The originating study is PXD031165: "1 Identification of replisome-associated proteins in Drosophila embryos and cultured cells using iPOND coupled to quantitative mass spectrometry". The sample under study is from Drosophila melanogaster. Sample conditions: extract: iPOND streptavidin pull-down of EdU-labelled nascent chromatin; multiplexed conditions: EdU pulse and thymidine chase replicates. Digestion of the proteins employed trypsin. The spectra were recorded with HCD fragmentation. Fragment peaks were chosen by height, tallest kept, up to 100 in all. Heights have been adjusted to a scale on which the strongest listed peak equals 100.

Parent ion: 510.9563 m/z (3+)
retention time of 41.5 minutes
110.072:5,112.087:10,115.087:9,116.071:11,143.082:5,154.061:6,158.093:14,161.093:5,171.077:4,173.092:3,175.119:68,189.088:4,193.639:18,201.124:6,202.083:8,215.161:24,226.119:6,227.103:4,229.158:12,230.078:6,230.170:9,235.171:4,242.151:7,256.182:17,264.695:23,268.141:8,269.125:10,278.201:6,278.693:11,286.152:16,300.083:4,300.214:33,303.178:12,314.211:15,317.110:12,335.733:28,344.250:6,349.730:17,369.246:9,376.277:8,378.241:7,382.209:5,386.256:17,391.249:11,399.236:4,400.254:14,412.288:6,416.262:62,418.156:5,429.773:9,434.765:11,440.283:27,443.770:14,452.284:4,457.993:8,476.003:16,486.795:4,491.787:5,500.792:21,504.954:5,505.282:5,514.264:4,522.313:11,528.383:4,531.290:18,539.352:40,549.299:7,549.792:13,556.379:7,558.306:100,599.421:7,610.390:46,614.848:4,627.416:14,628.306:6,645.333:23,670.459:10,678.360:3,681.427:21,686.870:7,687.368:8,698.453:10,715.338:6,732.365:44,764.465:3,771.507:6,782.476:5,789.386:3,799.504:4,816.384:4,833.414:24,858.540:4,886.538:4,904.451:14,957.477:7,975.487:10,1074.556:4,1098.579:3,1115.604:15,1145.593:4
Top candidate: [TMT6plex]-RLQASSLNEQR
Probability correct: 0.98
Elemental formula: C60[13C]4H112N21[15N]O21
Monoisotopic mass: 1529.8477 Da
Precursor mass error: -0.4 ppm
Share of listed intensity explained: 27%
Backbone bonds with an ion: 5 of 10
Neutral mass: 1529.847 Da
Stretches of unproven order: L2-Q3, S5-E9
Matched peaks:
y1: 175.119
b3-NH3: 610.390
y7: 833.414
b4-NH3: 681.427
b1²⁺: 193.639
b4²⁺: 349.730
y2-NH3: 286.152
b3²⁺: 314.211
y1-NH3: 158.093
y8: 904.451
b3: 627.416
y2: 303.178
a4: 670.459
b4: 698.453
R-NH3 immonium: 112.087
tag ion: 230.170
a3: 599.421
precursor-NH3³⁺: 505.282
precursor-H2O³⁺: 504.954
y7-NH3: 816.384
y10: 1145.593
b9²⁺: 614.848